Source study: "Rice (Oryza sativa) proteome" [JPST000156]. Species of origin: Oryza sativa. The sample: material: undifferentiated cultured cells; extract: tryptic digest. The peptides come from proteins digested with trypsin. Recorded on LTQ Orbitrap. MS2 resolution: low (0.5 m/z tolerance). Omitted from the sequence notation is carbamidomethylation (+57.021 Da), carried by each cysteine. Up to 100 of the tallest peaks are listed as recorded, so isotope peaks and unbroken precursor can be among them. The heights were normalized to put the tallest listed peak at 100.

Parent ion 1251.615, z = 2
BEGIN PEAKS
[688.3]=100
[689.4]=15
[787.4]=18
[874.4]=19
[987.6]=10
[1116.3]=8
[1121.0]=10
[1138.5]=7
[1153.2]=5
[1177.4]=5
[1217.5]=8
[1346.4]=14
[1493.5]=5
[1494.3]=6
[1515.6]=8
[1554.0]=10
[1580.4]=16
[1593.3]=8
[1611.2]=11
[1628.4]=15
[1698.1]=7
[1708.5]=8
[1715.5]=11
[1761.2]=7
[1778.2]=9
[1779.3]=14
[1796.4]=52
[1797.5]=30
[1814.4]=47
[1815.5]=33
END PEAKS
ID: NFFGSQLQSFETELSVPMLAEK - 99%
Mods: none; Chemical formula: C113H172N26O36S; Calculated mass: 2501.2148 Da; Matched intensity: 85%; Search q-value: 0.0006; Protein: glutaminase (Os02g0130100, A3A2S3); Taxon: Oryza sativa; Measured neutral mass: 2501.215 Da
Peaks accounted for: 688.3 = y6 | 1796.4 = b16-H2O | 1814.4 = b16 | 1815.5 = b16 iso1 | 1797.5 = b16-H2O iso1 | 874.4 = y8 | 787.4 = y7 | 1580.4 = y14 | 1628.4 = b14 | 689.4 = y6 iso1 | 1346.4 = y12 | 1715.5 = b15 | 987.6 = y9 | 1121.0 = y20++ | 1515.6 = b13 | 1217.5 = y11 | 1708.5 = y15 | 1116.3 = y10 | 1138.5 = b10-H2O | 1494.3 = y13 iso1 | 1493.5 = y13